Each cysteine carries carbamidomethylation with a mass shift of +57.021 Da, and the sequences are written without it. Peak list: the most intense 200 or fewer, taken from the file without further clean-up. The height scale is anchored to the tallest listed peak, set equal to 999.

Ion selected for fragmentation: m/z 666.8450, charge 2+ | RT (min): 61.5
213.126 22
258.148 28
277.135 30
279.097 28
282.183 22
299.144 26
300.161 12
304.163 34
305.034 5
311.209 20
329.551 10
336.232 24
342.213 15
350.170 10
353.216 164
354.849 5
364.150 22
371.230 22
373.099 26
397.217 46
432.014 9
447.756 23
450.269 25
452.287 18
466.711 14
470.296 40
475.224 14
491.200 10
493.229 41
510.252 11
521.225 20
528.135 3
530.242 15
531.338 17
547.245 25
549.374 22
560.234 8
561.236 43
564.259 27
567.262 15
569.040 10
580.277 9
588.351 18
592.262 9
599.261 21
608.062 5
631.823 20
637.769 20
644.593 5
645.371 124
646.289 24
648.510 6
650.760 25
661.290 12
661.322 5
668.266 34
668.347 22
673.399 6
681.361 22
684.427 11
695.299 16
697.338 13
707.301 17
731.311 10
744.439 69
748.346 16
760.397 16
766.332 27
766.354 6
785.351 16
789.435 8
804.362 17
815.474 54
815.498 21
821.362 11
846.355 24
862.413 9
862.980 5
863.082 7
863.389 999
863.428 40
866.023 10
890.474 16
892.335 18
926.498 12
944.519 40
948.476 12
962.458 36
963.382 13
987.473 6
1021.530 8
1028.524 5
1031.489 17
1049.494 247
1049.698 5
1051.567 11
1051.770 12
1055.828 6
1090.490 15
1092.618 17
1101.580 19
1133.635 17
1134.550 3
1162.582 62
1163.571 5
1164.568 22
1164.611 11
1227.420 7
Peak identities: y2 +ER 304.16 | y5 +EFD 695.30 | y6 +A 766.33 | y7 +P 863.39 | y8 +V 962.46 | y9 +S 1049.49 | y10 +I 1162.58 | b4 371.23 | b5 +V 470.30 | y7-NH3 846.36 | y9-H2O 1031.49 | b4-H2O 353.22 | b5-H2O 452.29 | internal PAEFD 560.23
Suggested sequence: AVISVPAEFDER (confident)
Mods: none
Precursor error: +2.5 ppm
Cleavages seen: 7 of 11
Observed mass: 1331.675 Da
Residues the ladder does not order: A1-V2, E8-D10, E11-R12

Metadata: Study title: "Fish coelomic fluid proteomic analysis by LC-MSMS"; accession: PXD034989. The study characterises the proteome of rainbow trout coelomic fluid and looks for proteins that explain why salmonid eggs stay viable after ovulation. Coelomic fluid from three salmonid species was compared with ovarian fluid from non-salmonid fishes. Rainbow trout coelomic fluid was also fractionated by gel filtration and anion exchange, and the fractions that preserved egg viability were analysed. Digested with trypsin. The measurements were made on timsTOF Pro.